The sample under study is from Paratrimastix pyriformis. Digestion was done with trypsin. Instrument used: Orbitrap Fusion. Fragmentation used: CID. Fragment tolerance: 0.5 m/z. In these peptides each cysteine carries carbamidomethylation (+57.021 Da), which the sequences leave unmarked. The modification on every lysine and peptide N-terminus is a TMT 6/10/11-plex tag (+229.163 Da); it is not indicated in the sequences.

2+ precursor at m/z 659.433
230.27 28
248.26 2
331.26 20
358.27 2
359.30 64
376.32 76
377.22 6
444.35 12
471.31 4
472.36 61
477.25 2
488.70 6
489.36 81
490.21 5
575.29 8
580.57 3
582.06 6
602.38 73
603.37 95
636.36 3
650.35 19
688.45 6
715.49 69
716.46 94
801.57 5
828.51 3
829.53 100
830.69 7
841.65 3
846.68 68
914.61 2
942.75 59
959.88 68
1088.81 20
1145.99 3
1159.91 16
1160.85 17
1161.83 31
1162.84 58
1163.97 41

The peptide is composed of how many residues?
7 residues long.

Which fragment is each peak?
331.26 [a1]; 359.30 [b1]; 376.32 [y1]; 377.22 [y1 isotope]; 444.35 [a2]; 471.31 [y2-H2O]; 472.36 [b2]; 489.36 [y2]; 490.21 [y2 isotope]; 575.29 [a3]; 602.38 [y3]; 603.37 [b3]; 650.35 [p-H2O^2]; 688.45 [a4]; 715.49 [y4]; 716.46 [b4]; 801.57 [a5]; 828.51 [y5-H2O]; 829.53 [b5]; 830.69 [b5 isotope]; 846.68 [y5]; 914.61 [a6]; 942.75 [b6]; 959.88 [y6]

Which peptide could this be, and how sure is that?
ELMLLIK
Est. probability: 0.99

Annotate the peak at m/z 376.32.
The ion observed at m/z 376.32 is y1. It represents the last residue (K), charge 1+.